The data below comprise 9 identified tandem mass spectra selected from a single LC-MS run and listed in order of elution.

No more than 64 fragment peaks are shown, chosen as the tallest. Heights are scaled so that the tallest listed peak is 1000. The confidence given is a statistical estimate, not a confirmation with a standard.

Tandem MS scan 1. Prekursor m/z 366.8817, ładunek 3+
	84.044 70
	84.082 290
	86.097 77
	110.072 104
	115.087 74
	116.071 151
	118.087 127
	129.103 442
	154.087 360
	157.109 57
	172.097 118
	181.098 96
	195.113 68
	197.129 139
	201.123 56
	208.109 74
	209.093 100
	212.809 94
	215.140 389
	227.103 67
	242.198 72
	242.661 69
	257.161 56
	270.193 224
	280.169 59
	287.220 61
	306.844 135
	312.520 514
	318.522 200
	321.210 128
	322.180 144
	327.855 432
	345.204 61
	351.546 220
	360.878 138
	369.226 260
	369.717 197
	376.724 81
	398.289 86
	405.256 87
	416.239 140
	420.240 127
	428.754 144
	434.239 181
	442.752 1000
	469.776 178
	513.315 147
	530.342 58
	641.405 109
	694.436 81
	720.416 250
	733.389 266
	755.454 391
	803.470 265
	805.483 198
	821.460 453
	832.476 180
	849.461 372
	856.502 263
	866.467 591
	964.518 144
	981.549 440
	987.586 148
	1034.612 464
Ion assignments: 118.09 is y1; 215.14 is y2; 270.19 is b2; 398.29 is b3; 513.32 is b4; 257.16 is b4²⁺; 641.41 is b5; 321.21 is b5²⁺; 755.45 is b6; 442.75 is b7²⁺; 981.55 is b8; 197.13 is y2-H2O; 369.23 is b6-H2O²⁺; 369.72 is b6-NH3²⁺; 434.24 is b7-NH3²⁺; 964.52 is b8-NH3; 242.20 is a2; 360.88 is precursor-H2O³⁺; 84.04 is imm E-H2O; 84.08 is imm K-NH3; 86.10 is imm L/I
Candidates:
- RLKDKNEPV | 99%
From protein: Phospholipase D1 (PLD1, Q13393)
Species: Homo sapiens
Precursor neutral mass: 1097.623 Da

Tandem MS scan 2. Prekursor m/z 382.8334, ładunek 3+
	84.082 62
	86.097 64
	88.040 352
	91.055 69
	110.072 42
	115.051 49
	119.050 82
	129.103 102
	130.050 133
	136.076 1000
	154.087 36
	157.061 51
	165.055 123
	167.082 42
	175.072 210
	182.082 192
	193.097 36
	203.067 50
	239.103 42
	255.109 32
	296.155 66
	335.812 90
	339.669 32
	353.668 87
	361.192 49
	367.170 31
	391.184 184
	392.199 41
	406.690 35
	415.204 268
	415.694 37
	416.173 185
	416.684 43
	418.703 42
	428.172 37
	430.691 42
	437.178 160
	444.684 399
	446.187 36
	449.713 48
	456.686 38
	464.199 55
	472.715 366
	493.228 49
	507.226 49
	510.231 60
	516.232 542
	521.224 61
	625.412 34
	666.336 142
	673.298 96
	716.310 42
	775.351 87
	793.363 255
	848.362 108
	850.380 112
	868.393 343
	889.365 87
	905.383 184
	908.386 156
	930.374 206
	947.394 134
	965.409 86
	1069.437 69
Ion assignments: 182.08 is y1; 239.10 is y2; 510.23 is y4; 673.30 is y5; 415.20 is y6²⁺; 472.72 is y7²⁺; 516.23 is y8²⁺; 203.07 is b2; 793.36 is b6; 908.39 is b7; 965.41 is b8; 406.69 is y6-NH3²⁺; 464.20 is y7-NH3²⁺; 507.23 is y8-H2O²⁺; 775.35 is b6-H2O; 446.19 is b7-NH3²⁺; 947.39 is b8-H2O; 88.04 is a1; 175.07 is a2; 136.08 is imm Y
Candidates:
- DSDRYRDGY | 99%
From protein: Eukaryotic translation initiation factor 4B (EIF4B, P23588)
Species: Homo sapiens
Precursor neutral mass: 1145.478 Da

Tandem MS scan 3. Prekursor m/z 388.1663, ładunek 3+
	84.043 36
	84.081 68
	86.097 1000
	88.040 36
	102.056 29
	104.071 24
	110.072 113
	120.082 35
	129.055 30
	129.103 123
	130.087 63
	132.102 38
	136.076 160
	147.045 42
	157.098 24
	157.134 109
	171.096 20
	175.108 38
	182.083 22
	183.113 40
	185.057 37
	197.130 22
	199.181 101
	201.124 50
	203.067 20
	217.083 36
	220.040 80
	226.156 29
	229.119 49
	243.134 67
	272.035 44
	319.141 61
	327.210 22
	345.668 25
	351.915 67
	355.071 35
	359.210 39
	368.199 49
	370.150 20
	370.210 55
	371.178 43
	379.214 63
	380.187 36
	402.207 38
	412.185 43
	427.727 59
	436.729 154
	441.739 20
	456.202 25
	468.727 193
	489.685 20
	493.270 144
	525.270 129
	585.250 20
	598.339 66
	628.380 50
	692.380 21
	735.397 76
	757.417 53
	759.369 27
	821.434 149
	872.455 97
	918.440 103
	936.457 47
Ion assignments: 182.08 is y1; 319.14 is y2; 456.20 is y3; 585.25 is y4; 489.69 is y7²⁺; 157.13 is a2; 84.04 is imm E-H2O; 86.10 is imm L/I; 88.04 is imm D; 102.06 is imm E; 110.07 is imm H; 136.08 is imm Y
Candidates:
- ALDDYEHHY | 99%
From protein: Zinc finger protein 511 (ZNF511, Q8NB15)
Species: Homo sapiens
Precursor neutral mass: 1161.477 Da

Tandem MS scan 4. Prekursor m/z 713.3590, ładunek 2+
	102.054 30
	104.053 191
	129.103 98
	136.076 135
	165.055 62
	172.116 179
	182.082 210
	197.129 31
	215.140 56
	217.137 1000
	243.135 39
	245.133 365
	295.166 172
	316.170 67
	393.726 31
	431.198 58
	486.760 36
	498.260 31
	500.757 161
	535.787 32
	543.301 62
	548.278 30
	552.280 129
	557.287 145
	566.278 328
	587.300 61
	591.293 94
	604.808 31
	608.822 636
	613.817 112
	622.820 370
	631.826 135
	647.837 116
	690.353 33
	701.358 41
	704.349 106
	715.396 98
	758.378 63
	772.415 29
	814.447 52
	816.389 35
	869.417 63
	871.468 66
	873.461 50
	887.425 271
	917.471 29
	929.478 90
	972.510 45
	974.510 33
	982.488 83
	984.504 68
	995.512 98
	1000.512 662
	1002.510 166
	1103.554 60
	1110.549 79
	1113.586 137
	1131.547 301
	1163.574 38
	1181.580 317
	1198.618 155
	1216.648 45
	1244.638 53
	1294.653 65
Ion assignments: 182.08 is y1; 295.17 is y2; 995.51 is y8; 498.26 is y8²⁺; 1110.55 is y9; 1181.58 is y10; 591.29 is y10²⁺; 1294.65 is y11; 647.84 is y11²⁺; 245.13 is b2; 316.17 is b3; 431.20 is b4; 587.30 is b5; 715.40 is b6; 772.42 is b7; 873.46 is b8; 1002.51 is b9; 1131.55 is b10; 566.28 is b10²⁺; 1244.64 is b11; 622.82 is b11²⁺; 1163.57 is y10-H2O; 984.50 is b9-H2O; 613.82 is b11-H2O²⁺; 217.14 is a2; 974.51 is a9; 1103.55 is a10; 704.35 is precursor-H2O²⁺; 215.14 is int EL-CO; 243.14 is int EL; 102.05 is imm E; 104.05 is imm M; 136.08 is imm Y
Candidates:
- MLADRKGTEELY | 99%
From protein: Protein kinase C alpha type (PRKCA, P17252)
Species: Homo sapiens
Precursor neutral mass: 1424.703 Da

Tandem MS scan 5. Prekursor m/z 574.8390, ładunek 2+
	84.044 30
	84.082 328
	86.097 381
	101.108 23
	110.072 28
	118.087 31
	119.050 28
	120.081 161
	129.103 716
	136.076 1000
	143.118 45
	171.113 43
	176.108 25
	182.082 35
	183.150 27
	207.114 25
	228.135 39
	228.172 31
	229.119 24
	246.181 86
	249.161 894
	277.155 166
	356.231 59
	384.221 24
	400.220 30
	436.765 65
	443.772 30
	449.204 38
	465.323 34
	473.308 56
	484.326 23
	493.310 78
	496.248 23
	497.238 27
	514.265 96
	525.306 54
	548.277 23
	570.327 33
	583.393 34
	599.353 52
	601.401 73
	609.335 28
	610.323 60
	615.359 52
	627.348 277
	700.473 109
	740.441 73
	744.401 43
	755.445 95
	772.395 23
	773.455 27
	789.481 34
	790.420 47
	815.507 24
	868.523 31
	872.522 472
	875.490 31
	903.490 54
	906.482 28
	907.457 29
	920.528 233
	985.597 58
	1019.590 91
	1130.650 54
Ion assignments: 118.09 is y1; 246.18 is y2; 473.31 is y4; 601.40 is y5; 700.47 is y6; 815.51 is y7; 872.52 is y8; 436.77 is y8²⁺; 985.60 is y9; 493.31 is y9²⁺; 277.16 is b2; 449.20 is b4; 548.28 is b5; 790.42 is b7; 903.49 is b8; 228.17 is y2-H2O; 772.40 is b7-H2O; 249.16 is a2; 143.12 is int LG-CO; 171.11 is int LG; 228.14 is int NI; 356.23 is int KNI; 400.22 is int GDVK; 484.33 is int KNIK; 84.08 is imm K-NH3; 86.10 is imm L/I; 101.11 is imm K; 136.08 is imm Y
Candidates:
- YLGDVKNIKV | 99%
From protein: Ectonucleotide pyrophosphatase/phosphodiesterase family member 1 (ENPP1, P22413)
Species: Homo sapiens
Precursor neutral mass: 1147.663 Da

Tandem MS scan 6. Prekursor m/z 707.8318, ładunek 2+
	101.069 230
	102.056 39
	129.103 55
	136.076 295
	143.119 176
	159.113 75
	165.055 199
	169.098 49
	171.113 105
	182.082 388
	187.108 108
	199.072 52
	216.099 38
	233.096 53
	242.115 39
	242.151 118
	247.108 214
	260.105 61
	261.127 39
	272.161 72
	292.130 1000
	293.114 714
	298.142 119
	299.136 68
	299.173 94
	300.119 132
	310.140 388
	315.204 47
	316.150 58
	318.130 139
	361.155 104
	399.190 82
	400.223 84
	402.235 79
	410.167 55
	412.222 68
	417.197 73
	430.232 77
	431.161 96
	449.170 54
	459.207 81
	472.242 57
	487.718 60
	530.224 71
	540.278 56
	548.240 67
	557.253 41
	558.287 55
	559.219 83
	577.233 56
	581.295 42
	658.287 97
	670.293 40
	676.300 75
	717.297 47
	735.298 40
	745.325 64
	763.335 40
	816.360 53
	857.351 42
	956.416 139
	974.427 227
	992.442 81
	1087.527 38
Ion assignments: 182.08 is y1; 310.14 is y2; 581.30 is y5; 187.11 is b2; 316.15 is b3; 417.20 is b4; 548.24 is b5; 676.30 is b6; 763.34 is b7; 992.44 is b10; 292.13 is y2-H2O; 293.11 is y2-NH3; 169.10 is b2-H2O; 298.14 is b3-H2O; 399.19 is b4-H2O; 658.29 is b6-H2O; 745.33 is b7-H2O; 816.36 is b8-H2O; 974.43 is b10-H2O; 159.11 is a2; 143.12 is int GI-CO; 171.11 is int GI; 216.10 is int QS; 233.10 is int TM; 242.15 is int IQ; 260.11 is int MQ; 272.16 is int TGI; 299.17 is int GIQ; 300.12 is int SET-H2O; 318.13 is int SET; 361.16 is int TMQ; 400.22 is int TGIQ; 449.17 is int SETM; 102.06 is imm E; 136.08 is imm Y
Candidates:
- VSETMQSATGIQY | 99%
From protein: Paired amphipathic helix protein Sin3a (SIN3A, Q96ST3)
Species: Homo sapiens
Precursor neutral mass: 1413.649 Da

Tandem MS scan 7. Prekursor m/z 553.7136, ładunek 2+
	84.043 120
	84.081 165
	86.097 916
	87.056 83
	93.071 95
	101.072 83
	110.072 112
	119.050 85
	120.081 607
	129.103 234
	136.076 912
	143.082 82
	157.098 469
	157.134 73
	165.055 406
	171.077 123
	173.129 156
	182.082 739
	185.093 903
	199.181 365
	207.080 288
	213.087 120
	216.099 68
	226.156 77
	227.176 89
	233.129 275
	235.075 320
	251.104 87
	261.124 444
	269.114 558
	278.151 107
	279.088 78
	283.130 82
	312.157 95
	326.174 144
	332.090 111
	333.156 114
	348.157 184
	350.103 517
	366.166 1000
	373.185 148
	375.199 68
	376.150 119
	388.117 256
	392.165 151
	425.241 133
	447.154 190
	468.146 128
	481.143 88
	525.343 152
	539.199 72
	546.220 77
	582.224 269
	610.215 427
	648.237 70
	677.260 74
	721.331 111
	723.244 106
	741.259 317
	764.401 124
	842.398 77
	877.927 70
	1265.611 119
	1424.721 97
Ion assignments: 182.08 is y1; 269.11 is y2; 366.17 is y3; 235.08 is b2; 350.10 is b3; 447.15 is b4; 610.22 is b5; 741.26 is b6; 251.10 is y2-H2O; 348.16 is y3-H2O; 171.08 is b2-CH4SO; 332.09 is b3-H2O; 546.22 is b5-CH4SO; 677.26 is b6-CH4SO; 723.24 is b6-H2O; 207.08 is a2; 582.22 is a5; 376.15 is int DPY; 392.17 is int PYM; 136.08 is imm Y
Candidates:
- M(+15.99)SDPYMPSY | 99%
From protein: YTH domain-containing family protein 3 (YTHDF3, Q7Z739)
Species: Homo sapiens
Precursor neutral mass: 1105.413 Da

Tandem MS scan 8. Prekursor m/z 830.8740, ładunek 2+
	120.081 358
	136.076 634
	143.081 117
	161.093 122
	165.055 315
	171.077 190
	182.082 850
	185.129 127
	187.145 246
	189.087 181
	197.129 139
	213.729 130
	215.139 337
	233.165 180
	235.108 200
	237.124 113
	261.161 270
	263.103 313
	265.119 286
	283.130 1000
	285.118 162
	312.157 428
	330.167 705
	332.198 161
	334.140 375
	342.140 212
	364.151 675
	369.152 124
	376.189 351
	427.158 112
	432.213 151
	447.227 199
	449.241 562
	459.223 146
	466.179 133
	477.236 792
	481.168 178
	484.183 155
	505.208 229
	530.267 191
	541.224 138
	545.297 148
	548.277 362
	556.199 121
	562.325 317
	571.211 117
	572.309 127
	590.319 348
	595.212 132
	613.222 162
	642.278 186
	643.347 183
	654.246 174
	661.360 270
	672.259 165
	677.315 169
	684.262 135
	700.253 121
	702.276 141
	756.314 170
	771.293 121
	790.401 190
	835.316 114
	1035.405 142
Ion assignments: 182.08 is y1; 283.13 is y2; 541.22 is y6; 642.28 is y7; 756.31 is y9; 215.14 is b2; 330.17 is b3; 477.24 is b4; 590.32 is b5; 661.36 is b6; 790.40 is b7; 265.12 is y2-H2O; 197.13 is b2-H2O; 312.16 is b3-H2O; 459.22 is b4-H2O; 572.31 is b5-H2O; 643.35 is b6-H2O; 187.15 is a2; 449.24 is a4; 562.33 is a5; 161.09 is int ST-CO; 171.08 is int ST-H2O; 185.13 is int LA; 189.09 is int ST; 233.17 is int FL-CO; 235.11 is int DF-CO; 261.16 is int FL; 263.10 is int DF; 332.20 is int FLA; 364.15 is int TDF; 376.19 is int DFL; 447.23 is int DFLA; 120.08 is imm F; 136.08 is imm Y
Candidates:
- LTDFLAEDGGTGGGSTY | 99%
From protein: Eukaryotic translation initiation factor 4B (EIF4B, P23588)
Species: Homo sapiens
Precursor neutral mass: 1659.733 Da

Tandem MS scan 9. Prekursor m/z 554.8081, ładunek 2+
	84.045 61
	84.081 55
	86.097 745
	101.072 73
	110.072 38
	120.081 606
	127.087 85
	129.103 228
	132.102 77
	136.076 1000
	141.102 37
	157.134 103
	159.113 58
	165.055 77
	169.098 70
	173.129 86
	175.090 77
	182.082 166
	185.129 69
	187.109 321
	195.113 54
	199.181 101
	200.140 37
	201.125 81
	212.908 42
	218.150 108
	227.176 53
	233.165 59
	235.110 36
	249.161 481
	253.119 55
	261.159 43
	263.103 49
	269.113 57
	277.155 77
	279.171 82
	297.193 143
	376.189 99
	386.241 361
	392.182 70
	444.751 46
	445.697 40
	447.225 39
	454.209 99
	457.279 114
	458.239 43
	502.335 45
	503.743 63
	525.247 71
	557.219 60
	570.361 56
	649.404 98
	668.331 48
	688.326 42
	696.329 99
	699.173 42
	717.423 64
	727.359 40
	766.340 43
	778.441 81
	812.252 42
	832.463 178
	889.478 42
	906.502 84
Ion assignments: 218.15 is y2; 386.24 is y4; 457.28 is y5; 570.36 is y6; 717.42 is y7; 832.46 is y8; 277.16 is b2; 392.18 is b3; 200.14 is y2-H2O; 201.13 is y2-NH3; 249.16 is a2; 141.10 is int AP-CO; 157.13 is int LA-CO; 169.10 is int AP; 185.13 is int LA; 233.17 is int FL-CO; 235.11 is int DF-CO; 261.16 is int FL; 263.10 is int DF; 297.19 is int PAK; 376.19 is int LDF; 447.23 is int DFLA; 84.08 is imm K-NH3; 86.10 is imm L/I; 120.08 is imm F; 136.08 is imm Y
Candidates:
- YLDFLAPAKA | 99%
From protein: Lysosomal acid glucosylceramidase (GBA1, P04062)
Species: Homo sapiens
Precursor neutral mass: 1107.602 Da

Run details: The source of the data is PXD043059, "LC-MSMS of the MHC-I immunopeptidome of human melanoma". The sample derives from Homo sapiens. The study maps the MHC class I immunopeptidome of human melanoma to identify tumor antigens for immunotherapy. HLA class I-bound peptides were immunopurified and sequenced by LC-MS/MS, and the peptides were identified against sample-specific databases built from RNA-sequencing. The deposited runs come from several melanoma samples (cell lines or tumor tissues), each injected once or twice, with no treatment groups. Conditions of this sample: extract: MHC class I immunoprecipitated peptides. The workflow contained no protease digestion step. Measured on orbitrap.